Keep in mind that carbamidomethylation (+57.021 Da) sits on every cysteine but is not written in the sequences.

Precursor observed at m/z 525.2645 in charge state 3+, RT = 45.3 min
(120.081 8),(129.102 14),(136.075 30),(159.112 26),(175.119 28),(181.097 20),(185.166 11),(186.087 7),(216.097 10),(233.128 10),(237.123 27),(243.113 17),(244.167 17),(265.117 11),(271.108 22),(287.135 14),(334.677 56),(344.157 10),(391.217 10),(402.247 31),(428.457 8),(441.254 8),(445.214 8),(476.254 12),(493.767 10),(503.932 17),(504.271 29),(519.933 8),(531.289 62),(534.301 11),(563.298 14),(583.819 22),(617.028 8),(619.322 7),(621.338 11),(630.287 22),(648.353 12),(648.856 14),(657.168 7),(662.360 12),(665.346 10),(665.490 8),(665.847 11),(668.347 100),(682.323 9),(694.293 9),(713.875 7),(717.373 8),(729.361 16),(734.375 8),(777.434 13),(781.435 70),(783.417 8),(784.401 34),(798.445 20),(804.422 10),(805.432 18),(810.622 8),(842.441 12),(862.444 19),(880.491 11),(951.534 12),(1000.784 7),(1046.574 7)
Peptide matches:
* M(ox)PYTNAVIHEVQR | 99%
PTMs: oxidation on M1
Theoretical neutral mass: 1572.7719 Da
Explained intensity: 60%
Bond coverage: 10 of 12
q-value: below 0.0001
Stretches of unproven order: T4-N5, V11-Q12
Assignments:
(120.081 8) [?],(129.102 14) [?],(136.075 30) [imm Y],(159.112 26) [?],(175.119 28) [y1],(181.097 20) [b2-CH4SO],(185.166 11) [?],(186.087 7) [NA internal],(216.097 10) [TN internal],(233.128 10) [?],(237.123 27) [YT-CO internal],(243.113 17) [?],(244.167 17) [?],(265.117 11) [YT internal],(271.108 22) [?],(287.135 14) [TNA internal],(334.677 56) [y5++],(344.157 10) [?],(391.217 10) [y6++],(402.247 31) [y3],(428.457 8) [?],(441.254 8) [?],(445.214 8) [?],(476.254 12) [y12+++],(493.767 10) [?],(503.932 17) [parent-CH4SO+++],(504.271 29) [parent-CH4SO+++ isotope],(519.933 8) [?],(531.289 62) [y4],(534.301 11) [?],(563.298 14) [?],(583.819 22) [y10++],(617.028 8) [?],(619.322 7) [?],(621.338 11) [?],(630.287 22) [b6-CH4SO],(648.353 12) [?],(648.856 14) [?],(657.168 7) [?],(662.360 12) [?],(665.346 10) [y11++],(665.490 8) [?],(665.847 11) [y11++ isotope],(668.347 100) [y5],(682.323 9) [?],(694.293 9) [b6],(713.875 7) [y12++],(717.373 8) [?],(729.361 16) [b7-CH4SO],(734.375 8) [?],(777.434 13) [?],(781.435 70) [y6],(783.417 8) [?],(784.401 34) [?],(798.445 20) [?],(804.422 10) [?],(805.432 18) [?],(810.622 8) [?],(842.441 12) [b8-CH4SO],(862.444 19) [?],(880.491 11) [y7],(951.534 12) [y8],(1000.784 7) [?],(1046.574 7) [?]

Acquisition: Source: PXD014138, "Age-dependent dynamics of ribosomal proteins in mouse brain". Organism: Mus musculus. Cleaved with trypsin. Analysis was carried out on Orbitrap Fusion.